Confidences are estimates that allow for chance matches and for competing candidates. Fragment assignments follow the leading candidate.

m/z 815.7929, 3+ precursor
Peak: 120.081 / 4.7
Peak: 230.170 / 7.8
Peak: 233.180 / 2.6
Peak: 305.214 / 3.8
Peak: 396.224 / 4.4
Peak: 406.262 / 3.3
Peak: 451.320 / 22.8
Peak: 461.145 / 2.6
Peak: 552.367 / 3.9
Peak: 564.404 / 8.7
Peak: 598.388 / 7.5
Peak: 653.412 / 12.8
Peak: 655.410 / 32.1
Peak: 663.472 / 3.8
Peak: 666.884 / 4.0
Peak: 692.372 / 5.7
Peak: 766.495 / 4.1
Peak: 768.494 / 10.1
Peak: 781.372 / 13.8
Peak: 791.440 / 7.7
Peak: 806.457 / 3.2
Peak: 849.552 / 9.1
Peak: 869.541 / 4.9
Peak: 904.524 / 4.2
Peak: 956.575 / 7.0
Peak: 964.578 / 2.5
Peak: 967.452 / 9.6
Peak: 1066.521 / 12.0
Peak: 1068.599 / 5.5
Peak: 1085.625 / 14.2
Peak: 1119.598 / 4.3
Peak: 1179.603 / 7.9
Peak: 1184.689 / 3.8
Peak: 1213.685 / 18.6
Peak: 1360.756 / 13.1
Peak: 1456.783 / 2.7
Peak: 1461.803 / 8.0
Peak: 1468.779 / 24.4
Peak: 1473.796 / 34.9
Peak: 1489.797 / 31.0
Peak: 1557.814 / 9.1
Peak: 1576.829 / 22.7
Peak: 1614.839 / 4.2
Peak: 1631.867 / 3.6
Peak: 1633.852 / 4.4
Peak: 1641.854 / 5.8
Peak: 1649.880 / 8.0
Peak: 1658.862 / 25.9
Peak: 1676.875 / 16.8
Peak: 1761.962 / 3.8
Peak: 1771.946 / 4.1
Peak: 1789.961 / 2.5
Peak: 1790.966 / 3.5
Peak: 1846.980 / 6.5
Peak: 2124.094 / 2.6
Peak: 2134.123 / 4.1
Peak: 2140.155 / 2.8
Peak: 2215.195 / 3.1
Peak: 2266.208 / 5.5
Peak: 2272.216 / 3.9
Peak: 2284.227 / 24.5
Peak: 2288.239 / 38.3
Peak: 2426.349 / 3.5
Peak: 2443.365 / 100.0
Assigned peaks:
451.320	y1
598.388	y2
655.410	y3
768.494	y4
869.541	y5
1085.625	b7
1213.685	b8
1360.756	b9
1489.797	b10
1576.829	b11
1790.966	b13
1068.599	b7-17
1461.803	a10
120.081	imm(F)
305.214	whole tag
Peptide: [TMTpro]-VRPGELEQFESTIGFK[TMTpro]
Estimated confidence: 99%
Not ruled out: -
PTMs: a TMTpro tag on the N-terminus and a TMTpro tag on K16; Formula: C99[13C]14H179N23[15N]4O32; Monoisotopic mass: 2444.3561 Da; Precursor error: +0.3 ppm; Bond coverage: 9 of 15; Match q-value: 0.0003; Species: Rattus norvegicus; Neutral mass: 2444.357 Da; Order not shown by the fragments: V1-E7

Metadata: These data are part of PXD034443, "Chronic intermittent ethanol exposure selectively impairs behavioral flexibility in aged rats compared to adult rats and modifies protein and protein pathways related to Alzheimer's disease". Sampled organism(s): Rattus norvegicus. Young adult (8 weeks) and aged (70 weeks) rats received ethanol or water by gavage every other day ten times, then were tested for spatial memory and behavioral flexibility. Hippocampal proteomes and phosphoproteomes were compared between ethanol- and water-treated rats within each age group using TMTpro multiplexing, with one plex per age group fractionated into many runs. Sample conditions: material: hippocampus; time: young adult (8 weeks old at start); tmt mix: ethanol gavage and water gavage rats; fraction: 4. The proteins underwent trypsin digestion. MS instrument: Q Exactive HF.